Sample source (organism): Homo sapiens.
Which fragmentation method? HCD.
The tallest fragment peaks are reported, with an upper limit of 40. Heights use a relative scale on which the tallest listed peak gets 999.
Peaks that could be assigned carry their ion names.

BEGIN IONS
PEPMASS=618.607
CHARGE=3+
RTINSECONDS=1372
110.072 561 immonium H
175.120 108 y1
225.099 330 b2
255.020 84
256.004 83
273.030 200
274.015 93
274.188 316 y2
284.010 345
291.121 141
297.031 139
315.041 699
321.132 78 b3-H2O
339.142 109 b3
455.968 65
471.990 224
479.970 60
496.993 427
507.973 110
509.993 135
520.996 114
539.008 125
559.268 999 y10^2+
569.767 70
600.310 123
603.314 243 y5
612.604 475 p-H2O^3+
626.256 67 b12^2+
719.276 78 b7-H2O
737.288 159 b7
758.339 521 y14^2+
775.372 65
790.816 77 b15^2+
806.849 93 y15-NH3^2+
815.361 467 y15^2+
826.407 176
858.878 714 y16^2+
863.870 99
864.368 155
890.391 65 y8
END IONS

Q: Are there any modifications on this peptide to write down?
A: No, there is none to report.

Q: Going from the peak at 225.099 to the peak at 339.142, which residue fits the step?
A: Peak-to-peak difference 114.043; matches asparagine (N), residue mass 114.043.

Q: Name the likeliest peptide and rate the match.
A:
1. HSNPGEDARDGDAEEVR [99%]

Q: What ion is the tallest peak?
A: m/z 559.268 is due to y10^2+, that is, the last 10 residues (ARDGDAEEVR), charge 2+.

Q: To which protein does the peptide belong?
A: Raftlin (RFTN1, Q14699), residues 554 to 570.

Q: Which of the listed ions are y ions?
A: y1, y2, y5, y8, y10, y14, y15 and y16.

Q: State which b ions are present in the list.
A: b2, b3, b7, b12 and b15.